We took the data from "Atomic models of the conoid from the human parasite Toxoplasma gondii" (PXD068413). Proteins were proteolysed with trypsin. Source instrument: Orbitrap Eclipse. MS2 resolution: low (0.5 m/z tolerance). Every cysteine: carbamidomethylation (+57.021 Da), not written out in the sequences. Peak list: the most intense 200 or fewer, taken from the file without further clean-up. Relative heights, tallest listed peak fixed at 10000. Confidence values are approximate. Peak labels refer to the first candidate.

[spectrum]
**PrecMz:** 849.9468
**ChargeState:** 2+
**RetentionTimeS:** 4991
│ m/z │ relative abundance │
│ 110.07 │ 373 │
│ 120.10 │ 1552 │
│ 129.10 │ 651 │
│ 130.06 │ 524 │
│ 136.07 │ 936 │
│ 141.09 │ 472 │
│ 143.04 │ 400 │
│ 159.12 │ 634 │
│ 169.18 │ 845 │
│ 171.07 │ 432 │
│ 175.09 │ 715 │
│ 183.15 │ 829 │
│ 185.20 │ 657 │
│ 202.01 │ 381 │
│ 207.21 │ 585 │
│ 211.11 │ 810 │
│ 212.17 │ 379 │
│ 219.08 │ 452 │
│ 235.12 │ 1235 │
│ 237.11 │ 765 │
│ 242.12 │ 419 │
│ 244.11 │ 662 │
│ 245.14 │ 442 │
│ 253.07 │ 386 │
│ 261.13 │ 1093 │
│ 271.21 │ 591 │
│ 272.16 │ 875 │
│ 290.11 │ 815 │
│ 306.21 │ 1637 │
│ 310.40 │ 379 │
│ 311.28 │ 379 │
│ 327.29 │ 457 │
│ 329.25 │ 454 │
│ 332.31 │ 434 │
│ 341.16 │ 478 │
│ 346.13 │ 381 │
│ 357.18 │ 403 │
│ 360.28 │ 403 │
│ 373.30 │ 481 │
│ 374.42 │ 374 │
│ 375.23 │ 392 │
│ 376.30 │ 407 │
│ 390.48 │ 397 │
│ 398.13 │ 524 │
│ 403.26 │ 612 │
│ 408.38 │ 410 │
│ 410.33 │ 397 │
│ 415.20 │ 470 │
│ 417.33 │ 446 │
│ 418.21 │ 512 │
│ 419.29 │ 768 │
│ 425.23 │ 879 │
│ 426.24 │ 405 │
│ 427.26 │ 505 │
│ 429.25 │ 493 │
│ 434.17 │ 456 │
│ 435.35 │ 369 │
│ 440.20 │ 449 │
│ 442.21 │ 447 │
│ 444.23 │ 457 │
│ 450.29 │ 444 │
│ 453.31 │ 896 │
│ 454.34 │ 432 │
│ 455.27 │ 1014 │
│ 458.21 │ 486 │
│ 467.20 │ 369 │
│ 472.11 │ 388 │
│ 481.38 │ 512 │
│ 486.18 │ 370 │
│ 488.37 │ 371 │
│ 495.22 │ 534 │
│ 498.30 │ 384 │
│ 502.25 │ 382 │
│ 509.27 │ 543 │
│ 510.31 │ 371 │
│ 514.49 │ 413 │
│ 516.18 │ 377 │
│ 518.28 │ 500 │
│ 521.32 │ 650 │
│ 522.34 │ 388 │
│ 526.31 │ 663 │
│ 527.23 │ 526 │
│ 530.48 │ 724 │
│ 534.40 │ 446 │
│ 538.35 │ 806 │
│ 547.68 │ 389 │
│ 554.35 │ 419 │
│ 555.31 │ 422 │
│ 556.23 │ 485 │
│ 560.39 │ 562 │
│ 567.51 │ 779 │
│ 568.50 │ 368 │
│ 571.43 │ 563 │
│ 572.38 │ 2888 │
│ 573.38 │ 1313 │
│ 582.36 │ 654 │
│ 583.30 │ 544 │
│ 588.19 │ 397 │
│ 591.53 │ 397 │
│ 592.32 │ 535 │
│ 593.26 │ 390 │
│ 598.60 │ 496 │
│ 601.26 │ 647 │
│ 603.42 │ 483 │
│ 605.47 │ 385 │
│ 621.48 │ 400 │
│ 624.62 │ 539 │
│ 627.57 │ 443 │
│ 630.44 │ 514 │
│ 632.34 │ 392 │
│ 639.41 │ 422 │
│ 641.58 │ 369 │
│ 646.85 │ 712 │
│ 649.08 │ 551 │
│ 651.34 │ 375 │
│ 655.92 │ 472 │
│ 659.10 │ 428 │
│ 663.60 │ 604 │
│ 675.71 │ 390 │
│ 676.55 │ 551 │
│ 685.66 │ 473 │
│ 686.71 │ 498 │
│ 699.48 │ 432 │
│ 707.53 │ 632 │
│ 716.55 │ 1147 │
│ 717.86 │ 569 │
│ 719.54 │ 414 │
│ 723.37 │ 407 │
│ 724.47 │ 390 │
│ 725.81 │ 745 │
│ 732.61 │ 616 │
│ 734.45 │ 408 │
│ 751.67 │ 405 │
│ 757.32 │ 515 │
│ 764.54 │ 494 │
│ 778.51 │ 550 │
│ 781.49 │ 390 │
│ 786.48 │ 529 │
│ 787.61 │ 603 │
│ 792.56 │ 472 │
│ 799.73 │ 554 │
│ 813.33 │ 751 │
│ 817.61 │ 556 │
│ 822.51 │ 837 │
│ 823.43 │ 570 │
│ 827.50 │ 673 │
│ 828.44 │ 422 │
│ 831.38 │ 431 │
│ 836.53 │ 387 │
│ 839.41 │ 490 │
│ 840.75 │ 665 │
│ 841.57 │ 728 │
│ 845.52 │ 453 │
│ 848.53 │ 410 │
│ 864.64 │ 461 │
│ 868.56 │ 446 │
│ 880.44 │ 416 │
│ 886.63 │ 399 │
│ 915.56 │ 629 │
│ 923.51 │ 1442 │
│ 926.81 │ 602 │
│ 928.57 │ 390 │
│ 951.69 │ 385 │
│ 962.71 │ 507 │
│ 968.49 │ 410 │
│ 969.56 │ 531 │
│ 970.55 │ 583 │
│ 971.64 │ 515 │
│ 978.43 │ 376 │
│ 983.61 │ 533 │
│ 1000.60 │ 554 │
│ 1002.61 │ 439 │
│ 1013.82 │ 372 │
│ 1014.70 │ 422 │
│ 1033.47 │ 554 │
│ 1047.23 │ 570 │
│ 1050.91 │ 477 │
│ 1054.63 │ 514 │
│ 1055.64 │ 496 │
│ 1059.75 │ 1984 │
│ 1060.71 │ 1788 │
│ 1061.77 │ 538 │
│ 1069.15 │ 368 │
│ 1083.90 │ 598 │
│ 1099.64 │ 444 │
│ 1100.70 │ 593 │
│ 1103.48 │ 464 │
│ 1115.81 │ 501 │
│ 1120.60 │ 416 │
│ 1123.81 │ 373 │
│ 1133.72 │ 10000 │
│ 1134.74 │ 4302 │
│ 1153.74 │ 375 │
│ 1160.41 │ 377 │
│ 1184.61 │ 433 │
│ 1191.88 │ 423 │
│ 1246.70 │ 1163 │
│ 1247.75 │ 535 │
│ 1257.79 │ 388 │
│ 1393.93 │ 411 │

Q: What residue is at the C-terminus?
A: R, arginine.

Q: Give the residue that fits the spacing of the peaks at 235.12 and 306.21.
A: Difference 71.09, in line with alanine (A) (residue mass 71.04).

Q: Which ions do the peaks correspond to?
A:
y10 1133.72
y10 M+1 1134.74
b3 306.21
F immonium 120.10
y8 923.51
b2 235.12
y11 1246.70
b4 453.31
a4 425.23
y2 272.16
y7 822.51
a5 538.35
y3 419.29
y1 175.09
a2 207.21
y7 M+1 823.43
y11 M+1 1247.75

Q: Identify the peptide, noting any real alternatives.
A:
- YAAFLPITTSTNFPR 0.99

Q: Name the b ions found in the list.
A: b2, b3 and b4.

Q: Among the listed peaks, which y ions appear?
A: y1, y2, y3, y7, y8, y10 and y11.

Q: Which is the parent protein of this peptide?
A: FAS1 domain-containing protein (TGME49_285272, S8F814), residues 619 to 633.

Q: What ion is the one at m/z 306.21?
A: m/z 306.21 corresponds to b3, i.e. the first 3 residues (YAA), charge 1+.